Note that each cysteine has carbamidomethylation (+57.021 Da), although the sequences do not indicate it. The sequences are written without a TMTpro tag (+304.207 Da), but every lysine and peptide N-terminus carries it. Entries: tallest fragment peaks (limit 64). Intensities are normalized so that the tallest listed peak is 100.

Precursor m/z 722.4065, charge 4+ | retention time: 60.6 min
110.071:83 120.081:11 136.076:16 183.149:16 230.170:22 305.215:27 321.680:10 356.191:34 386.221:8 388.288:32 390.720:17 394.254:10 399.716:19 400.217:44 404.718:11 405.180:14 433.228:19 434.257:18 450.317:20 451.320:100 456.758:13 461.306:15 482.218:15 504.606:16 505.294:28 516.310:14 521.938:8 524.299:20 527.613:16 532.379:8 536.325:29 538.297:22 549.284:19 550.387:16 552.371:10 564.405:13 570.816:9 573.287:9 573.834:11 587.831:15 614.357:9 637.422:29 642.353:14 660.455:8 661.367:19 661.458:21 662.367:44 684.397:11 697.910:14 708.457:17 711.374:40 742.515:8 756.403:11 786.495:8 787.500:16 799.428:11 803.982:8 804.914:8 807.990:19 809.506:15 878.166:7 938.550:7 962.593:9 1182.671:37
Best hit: EAHS(ph)PGPLVKPFETASVK - very strong
Modified residues: phosphorylation on S4; Theoretical neutral mass: 2885.5874 Da; Mass error: +3.3 ppm; Explained intensity: 54%; Backbone bonds with an ion: 13 of 17; Species: Homo sapiens; Residues the ladder does not order: P5-G6, P7-V9, P11-F12
Peak assignments: 110.071 is imm(H), 120.081 is imm(F), 305.215 is whole tag, 321.680 is b3++, 356.191 is b4-H3PO4++, 404.718 is b5-H3PO4++, 405.180 is b4++, 433.228 is b6-H3PO4++, 434.257 is b1, 451.320 is y1, 482.218 is b6++, 505.294 is b2, 532.379 is y2-H2O, 538.297 is b8-H3PO4++, 550.387 is y2, 587.831 is b9-H3PO4++, 614.357 is a3, 637.422 is y3, 642.353 is b3, 697.910 is parent-H3PO4++++, 708.457 is y4, 711.374 is b4-H3PO4, 742.515 is internal PLVK, 803.982 is b10-H3PO4++, 807.990 is y9++, 809.506 is y5, 938.550 is y6, 962.593 is y12++, 1182.671 is y8

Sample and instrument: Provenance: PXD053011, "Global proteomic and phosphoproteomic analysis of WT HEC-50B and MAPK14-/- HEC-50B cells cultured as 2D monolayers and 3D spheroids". Material from Homo sapiens was analysed. The sample: strain: HEC-50B; material: cells; time: 12 days culture; extract: phosphopeptides (Fe-NTA enrichment); mixed conditions: wild type and MAPK14 knockout, 2D monolayer and 3D spheroid; fraction: 2. The digestion used trypsin. Instrument: Orbitrap Exploris 480 (fragmentation by HCD).